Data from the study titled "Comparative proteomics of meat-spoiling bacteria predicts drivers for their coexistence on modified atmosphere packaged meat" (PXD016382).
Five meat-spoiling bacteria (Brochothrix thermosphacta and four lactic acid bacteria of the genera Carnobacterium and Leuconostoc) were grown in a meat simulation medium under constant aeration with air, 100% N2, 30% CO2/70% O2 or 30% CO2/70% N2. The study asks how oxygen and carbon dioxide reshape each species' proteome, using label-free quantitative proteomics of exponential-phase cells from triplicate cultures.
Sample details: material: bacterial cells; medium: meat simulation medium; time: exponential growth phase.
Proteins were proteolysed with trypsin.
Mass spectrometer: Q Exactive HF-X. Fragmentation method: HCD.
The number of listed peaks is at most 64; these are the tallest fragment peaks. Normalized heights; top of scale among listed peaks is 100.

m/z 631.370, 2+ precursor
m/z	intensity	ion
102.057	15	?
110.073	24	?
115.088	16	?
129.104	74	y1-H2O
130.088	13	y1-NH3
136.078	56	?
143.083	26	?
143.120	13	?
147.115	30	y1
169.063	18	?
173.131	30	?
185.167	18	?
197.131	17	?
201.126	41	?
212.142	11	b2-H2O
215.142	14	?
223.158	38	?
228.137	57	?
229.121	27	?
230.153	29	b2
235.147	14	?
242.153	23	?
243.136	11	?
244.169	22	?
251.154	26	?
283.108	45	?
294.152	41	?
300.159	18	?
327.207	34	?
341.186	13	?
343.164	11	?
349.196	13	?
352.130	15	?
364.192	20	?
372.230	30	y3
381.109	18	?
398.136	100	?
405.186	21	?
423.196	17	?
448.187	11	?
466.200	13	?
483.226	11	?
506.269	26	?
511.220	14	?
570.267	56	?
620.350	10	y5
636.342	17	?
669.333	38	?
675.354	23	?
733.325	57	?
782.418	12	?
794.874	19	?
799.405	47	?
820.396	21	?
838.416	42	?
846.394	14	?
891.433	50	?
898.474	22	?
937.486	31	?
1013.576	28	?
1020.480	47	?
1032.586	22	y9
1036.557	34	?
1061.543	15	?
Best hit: TKDALIFTPQK, strong
Mods: none
Molecular formula: C58H96N14O17
Monoisotopic mass: 1260.7078 Da
Protein: Alpha/beta hydrolase (RAK27_16940, A0AAW9JUW5)
Organism: Carnobacterium maltaromaticum
Likely also present: AAVEANDIEAMK, 2+, precursor 631.32. Ions: b2 = 143.083; b3 = 242.153; y3 = 349.196; y7 = 820.396; y8 = 891.433; y9 = 1020.480